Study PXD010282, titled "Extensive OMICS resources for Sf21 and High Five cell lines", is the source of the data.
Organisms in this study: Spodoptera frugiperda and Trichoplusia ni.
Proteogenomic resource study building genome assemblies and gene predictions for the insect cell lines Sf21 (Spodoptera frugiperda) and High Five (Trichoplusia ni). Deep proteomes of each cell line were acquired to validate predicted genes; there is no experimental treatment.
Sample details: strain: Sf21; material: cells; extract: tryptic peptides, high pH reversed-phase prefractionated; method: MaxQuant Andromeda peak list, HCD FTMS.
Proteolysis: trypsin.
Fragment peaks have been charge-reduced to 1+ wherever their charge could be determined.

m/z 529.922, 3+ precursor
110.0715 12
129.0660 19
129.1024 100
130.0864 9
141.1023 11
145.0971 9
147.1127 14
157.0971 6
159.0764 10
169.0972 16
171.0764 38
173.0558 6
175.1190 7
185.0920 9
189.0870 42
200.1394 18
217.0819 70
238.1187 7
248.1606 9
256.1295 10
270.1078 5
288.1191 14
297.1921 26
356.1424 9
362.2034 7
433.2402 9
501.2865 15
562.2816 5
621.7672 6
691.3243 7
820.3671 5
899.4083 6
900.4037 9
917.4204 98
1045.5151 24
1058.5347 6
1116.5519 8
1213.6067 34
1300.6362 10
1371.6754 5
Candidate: TDASPAKPEEEANTK
Confidence: 0.99
Runners-up: none in contention
Molecular formula: C65H106N18O28
Calculated mass: 1586.7424 Da
Intensity explained: 83%
Bonds covered: 13 of 14
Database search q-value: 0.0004
Observed mass: 1586.744 Da
Stretches of unproven order: T1-D2
Ions assigned:
110.0715 12 n/a
129.0660 19 n/a
129.1024 100 y1-H2O
130.0864 9 y1-NH3
141.1023 11 internal-PA-CO
145.0971 9 n/a
147.1127 14 y1
157.0971 6 internal-SP-CO
159.0764 10 internal-AS
169.0972 16 internal-PA
171.0764 38 n/a
173.0558 6 n/a
175.1190 7 n/a
185.0920 9 internal-SP
189.0870 42 a2
200.1394 18 internal-AK
217.0819 70 b2
238.1187 7 internal-ASP-H2O
248.1606 9 y2
256.1295 10 internal-ASP
270.1078 5 b3-H2O
288.1191 14 b3
297.1921 26 internal-PAK
356.1424 9 internal-PEE
362.2034 7 y3
433.2402 9 y4
501.2865 15 n/a
562.2816 5 y5
621.7672 6 n/a
691.3243 7 y6
820.3671 5 y7
899.4083 6 y8-H2O
900.4037 9 n/a
917.4204 98 y8
1045.5151 24 y9
1058.5347 6 n/a
1116.5519 8 y10
1213.6067 34 y11
1300.6362 10 y12
1371.6754 5 y13